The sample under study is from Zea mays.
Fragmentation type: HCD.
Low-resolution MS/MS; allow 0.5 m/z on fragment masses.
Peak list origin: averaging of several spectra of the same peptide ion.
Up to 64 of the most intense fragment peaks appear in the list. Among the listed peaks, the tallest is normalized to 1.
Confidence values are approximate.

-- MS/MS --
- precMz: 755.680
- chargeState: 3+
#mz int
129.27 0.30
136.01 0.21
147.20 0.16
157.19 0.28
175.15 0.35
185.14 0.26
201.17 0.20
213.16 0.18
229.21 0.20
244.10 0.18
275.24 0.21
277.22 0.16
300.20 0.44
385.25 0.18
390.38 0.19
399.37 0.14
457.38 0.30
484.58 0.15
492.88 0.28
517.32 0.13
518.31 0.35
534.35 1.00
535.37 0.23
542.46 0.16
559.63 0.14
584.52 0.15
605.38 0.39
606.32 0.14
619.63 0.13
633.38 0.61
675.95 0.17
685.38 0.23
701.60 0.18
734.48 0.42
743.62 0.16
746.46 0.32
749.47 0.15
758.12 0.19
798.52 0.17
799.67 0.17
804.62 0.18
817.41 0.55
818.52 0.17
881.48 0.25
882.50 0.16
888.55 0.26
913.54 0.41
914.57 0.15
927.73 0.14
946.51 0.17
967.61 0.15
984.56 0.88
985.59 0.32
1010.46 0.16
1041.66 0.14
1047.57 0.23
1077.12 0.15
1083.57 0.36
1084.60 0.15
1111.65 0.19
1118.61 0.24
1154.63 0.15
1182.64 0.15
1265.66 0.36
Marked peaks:
ion	m/z
y1 +R	175.15
y4 +PFD	534.35
y5 +A	605.38
y7 +M(ox)E	881.48
y8 +E	1010.46
y9 +T	1111.65
y10 +A	1182.64
b7	685.38
b8 +L	798.52
b9 +D	913.54
b9++	457.38
b10 +A	984.56
b10++	492.88
b11 +V	1083.57
b11++	542.46
b12 +A	1154.63
y1-H2O	157.19
y4-NH3	517.32
a3	229.21
y6 or y13++	734.48
y4 isotope	535.37
y5 isotope	606.32
y7 isotope	882.50
b9 isotope	914.57
b10 isotope	985.59
b11 isotope	1084.60
Possible peptides:
#1 AANHSGFLDAVATEM(ox)EAPFDR - very high
Mods: oxidation on M15; Theoretical neutral mass: 2264.0168 Da; Cleavages seen: 11 of 20; Order taken from the database: A1-F7, M15-E16, P18-D20